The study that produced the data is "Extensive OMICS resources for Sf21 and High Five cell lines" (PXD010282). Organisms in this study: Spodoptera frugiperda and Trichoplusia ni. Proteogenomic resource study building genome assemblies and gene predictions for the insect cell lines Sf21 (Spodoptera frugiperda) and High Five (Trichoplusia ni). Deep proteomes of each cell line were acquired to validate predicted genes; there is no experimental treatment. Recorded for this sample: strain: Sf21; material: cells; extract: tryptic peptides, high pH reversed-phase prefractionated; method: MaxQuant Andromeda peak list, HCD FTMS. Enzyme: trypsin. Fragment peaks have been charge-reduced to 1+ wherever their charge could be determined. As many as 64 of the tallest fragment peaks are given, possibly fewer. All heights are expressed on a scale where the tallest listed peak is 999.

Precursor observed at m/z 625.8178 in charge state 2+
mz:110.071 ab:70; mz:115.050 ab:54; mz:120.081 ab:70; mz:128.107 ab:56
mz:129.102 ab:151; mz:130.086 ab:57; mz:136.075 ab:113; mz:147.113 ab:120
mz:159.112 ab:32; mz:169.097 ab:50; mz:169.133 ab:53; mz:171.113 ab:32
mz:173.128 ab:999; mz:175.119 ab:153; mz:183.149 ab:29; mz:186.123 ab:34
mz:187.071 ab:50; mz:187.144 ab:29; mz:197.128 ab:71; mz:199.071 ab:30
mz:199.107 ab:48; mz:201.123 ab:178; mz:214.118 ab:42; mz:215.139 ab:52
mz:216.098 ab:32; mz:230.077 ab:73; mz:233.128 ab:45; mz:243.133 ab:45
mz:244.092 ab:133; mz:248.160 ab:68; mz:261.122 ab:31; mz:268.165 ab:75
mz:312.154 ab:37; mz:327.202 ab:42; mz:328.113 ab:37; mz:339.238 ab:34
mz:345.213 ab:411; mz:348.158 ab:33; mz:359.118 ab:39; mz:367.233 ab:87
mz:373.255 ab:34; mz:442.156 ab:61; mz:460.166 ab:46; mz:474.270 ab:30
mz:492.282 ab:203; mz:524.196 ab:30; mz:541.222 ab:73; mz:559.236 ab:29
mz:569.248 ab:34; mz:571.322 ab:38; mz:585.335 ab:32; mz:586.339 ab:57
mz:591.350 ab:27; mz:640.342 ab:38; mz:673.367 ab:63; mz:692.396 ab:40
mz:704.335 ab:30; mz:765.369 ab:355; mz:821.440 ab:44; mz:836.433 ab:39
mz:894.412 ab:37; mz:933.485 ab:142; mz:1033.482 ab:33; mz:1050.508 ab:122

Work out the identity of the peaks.
  147.113 y1+ +K
  248.160 y2+ +T
  345.213 y3+ +P
  492.282 y4+ +F
  591.350 y5+ +V
  692.396 y6+ +T
  821.440 y7+ +E
  1050.508 y9+ +ND
  201.123 b2+ +TV
  559.236 b5+ +NDE
  129.102 y1-H2O+
  130.086 y1-NH3+
  327.202 y3-H2O+
  474.270 y4-H2O+
  1033.482 y9-NH3+
  541.222 b5-H2O+
  173.128 a2+
  171.113 internal PT-CO
  186.123 internal VN-CO
  199.107 internal PT
  214.118 internal VN
  230.077 internal ND
  359.118 internal NDE
  460.166 internal NDET
  120.081 Imm-F

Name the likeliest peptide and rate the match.
TVNDETVFPTK
Confidence: near certain
Not ruled out: none

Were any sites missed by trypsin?
Missed sites: 0.

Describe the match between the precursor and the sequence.
+1.6 ppm, based on a calculated m/z of 625.8168.

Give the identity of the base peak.
The peak at m/z 173.128 is the ion a2+, which here means the first 2 residues (TV), charge 1+, minus CO.